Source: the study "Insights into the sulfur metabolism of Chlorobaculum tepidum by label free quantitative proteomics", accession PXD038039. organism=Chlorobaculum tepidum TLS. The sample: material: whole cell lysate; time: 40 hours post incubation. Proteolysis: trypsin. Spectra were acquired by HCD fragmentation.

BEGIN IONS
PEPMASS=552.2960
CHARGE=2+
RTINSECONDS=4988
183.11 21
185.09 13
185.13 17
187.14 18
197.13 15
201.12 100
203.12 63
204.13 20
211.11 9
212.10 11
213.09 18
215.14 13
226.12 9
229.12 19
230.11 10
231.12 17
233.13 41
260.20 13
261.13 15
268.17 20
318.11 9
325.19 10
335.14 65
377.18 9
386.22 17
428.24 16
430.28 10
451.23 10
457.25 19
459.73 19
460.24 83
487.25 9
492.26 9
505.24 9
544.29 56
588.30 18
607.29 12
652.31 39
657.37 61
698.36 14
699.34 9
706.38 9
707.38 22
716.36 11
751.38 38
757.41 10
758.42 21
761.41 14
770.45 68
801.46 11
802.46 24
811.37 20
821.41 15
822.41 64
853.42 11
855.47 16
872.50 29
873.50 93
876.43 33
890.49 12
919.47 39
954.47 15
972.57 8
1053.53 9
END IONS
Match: LAPAVFQSDR
P(correct): 99%
Next best: n/a
Molecular formula: C49H78N14O15; Monoisotopic mass: 1102.5771 Da; Precursor error: +0.3 ppm; Explained intensity: 20%; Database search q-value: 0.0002; Order not fixed by the main ion series: L1-A2, S8-R10
Matched peaks: 185.13 is b2, 377.18 is y3, 451.23 is y8-18^2, 460.24 is y8^2, 505.24 is y4, 652.31 is y5, 751.38 is y6, 822.41 is y7, 919.47 is y8
Probable second peptide in the scan: M(ox)LGATLVTHQTGPEGK/3 at m/z 552.62, with 204.13 is y2, 261.13 is b2, 487.25 is y5, 588.30 is y6, 716.36 is y7, 853.42 is y8, 954.47 is y9, 1053.53 is y10